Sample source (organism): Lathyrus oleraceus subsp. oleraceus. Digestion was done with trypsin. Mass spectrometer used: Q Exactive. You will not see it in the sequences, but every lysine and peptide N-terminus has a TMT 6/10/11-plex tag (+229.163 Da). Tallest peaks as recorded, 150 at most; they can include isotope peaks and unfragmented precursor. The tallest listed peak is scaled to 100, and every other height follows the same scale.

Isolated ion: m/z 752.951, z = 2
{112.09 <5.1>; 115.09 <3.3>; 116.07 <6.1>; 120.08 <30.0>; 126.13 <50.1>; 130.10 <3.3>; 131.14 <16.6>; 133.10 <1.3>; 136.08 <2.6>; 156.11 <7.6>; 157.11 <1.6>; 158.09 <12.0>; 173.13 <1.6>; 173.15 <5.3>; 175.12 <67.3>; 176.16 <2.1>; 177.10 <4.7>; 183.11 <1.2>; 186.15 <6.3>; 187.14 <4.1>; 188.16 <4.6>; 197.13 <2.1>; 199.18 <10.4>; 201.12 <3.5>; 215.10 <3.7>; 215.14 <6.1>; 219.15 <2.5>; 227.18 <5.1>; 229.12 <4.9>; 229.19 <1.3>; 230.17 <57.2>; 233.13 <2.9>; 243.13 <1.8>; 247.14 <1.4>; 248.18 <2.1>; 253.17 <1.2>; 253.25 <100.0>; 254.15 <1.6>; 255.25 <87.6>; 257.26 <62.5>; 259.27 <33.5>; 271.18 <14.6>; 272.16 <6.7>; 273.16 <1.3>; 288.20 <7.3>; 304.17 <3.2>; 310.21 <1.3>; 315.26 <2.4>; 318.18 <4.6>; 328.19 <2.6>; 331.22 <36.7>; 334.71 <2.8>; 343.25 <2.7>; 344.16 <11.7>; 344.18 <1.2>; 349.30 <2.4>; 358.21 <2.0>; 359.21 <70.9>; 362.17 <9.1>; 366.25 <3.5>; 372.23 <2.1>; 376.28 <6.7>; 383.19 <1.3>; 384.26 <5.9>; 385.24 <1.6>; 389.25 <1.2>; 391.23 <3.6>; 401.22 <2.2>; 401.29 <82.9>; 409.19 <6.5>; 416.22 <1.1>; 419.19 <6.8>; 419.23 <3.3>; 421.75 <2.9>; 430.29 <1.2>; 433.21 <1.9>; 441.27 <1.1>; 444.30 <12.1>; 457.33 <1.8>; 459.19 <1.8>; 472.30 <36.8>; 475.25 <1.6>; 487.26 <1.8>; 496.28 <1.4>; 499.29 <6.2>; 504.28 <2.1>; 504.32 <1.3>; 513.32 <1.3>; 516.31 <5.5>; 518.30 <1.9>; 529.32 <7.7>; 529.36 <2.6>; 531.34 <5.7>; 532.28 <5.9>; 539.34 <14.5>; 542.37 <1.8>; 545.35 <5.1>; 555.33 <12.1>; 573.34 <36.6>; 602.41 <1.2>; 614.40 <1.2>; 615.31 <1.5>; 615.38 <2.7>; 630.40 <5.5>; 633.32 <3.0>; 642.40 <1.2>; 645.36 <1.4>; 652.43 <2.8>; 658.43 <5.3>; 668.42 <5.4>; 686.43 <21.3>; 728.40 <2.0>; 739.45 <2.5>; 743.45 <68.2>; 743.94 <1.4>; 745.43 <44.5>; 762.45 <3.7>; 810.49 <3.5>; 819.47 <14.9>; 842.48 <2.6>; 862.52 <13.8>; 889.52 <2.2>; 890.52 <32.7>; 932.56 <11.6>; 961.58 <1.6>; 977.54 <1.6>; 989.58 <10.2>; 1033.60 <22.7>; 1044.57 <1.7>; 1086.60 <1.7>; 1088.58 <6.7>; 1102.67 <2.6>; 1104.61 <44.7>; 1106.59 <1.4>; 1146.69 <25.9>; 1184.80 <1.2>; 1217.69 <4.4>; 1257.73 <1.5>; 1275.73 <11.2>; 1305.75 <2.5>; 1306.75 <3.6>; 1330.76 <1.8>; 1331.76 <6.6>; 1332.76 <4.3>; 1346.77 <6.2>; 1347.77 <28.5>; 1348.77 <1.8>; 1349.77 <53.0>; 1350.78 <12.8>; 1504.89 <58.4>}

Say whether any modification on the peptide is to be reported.
Nope.

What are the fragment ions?
y1 +R 175.12, y2 +L 288.20, y3 +L 401.29, y4 +D 516.31, y5 +V 615.38, y6 +F 762.45, y7 +G 819.47, y8 +L 932.56, y9 +T 1033.60, y10 +I 1146.69, b1 +E 359.21, b2 +I 472.30, b3 +T 573.34, b4 +L 686.43, b5 +G 743.45, b6 +F 890.52, b7 +V 989.58, b8 +D 1104.61, b9 +L 1217.69, y1-H2O 157.11, y1-NH3 158.09, y2-NH3 271.18, y3-NH3 384.26, y4-NH3 499.29, y6-NH3 745.43, b3-H2O 555.33, b4-H2O 668.42, b8-H2O 1086.60, a1 331.22, a2 444.30, a3 545.35, a4 658.43, a6 862.52, a7 961.58, precursor 1504.89, int IT-CO 187.14, int IT-H2O 197.13, int LL-CO 199.18, int DL-CO 201.12, int VD 215.10, int IT 215.14, int FV-CO 219.15, int LL 227.18, int DL 229.12, int FV 247.14, int TLG-H2O 254.15, int TLG 272.16, int GFV 304.17, int LGF 318.18, int VDL 328.19, int FVD 362.17, int ITLG 385.24, int GFVD 419.19, int TLGF 419.23, int VDLL 441.27, int FVDL 475.25, immonium R-NH3 112.09, immonium F 120.08, cleaved tag 230.17, tag reporter 126.13, tag reporter 131.14

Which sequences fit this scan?
#1 EITLGFVDLLR 0.99

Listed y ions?
y1, y2, y3, y4, y5, y6, y7, y8, y9 and y10.